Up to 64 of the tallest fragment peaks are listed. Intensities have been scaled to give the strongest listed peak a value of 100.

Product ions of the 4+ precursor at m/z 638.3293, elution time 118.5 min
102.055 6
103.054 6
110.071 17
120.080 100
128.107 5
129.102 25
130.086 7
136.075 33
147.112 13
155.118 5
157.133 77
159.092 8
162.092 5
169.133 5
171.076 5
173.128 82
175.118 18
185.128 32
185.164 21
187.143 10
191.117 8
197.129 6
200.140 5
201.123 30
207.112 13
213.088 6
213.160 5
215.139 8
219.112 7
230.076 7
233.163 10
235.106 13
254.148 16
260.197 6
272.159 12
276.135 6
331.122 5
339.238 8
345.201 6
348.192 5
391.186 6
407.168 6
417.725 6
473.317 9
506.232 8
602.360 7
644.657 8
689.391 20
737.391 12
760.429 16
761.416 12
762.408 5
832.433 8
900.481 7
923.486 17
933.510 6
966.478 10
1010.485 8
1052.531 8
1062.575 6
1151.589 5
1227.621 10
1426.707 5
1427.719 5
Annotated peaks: 175.118: y1 +R | 473.317: y4 +AVK | 602.360: y5 +E | 689.391: y6 +S | 345.201: y6(2+) | 760.429: y7 +A | 254.148: y7(3+) | 923.486: y8 +Y | 1052.531: y9 +E | 966.478: y17(2+) | 644.657: y17(3+) | 185.128: b2 +AL | 272.159: b3 +S | 157.133: a2 | 173.128: internal-LS-28 | 201.123: internal-LS | 207.112: internal-FS-28 | 213.088: internal-PD | 235.106: internal-FS | 276.135: internal-FQ | 348.192: internal-SIF | 407.168: internal-PDGH | 506.232: internal-PDGHV | 102.055: immonium E | 110.071: immonium H | 120.080: immonium F | 136.075: immonium Y
Best hit: ALSIFSPDGHVFQVEYASEAVKR, almost certain, 99%
Calculated mass: 2549.2914 Da
Matched intensity: 67%

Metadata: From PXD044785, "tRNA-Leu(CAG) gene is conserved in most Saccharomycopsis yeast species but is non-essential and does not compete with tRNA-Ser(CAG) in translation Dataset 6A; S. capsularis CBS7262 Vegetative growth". The sample under study is from Saccharomycopsis capsularis. The sample: strain: CBS7262; material: cells; time: vegetative growth, 3 days; medium: YPD agar. The sample was digested using trypsin. MS/MS on Q Exactive, fragmentation by HCD.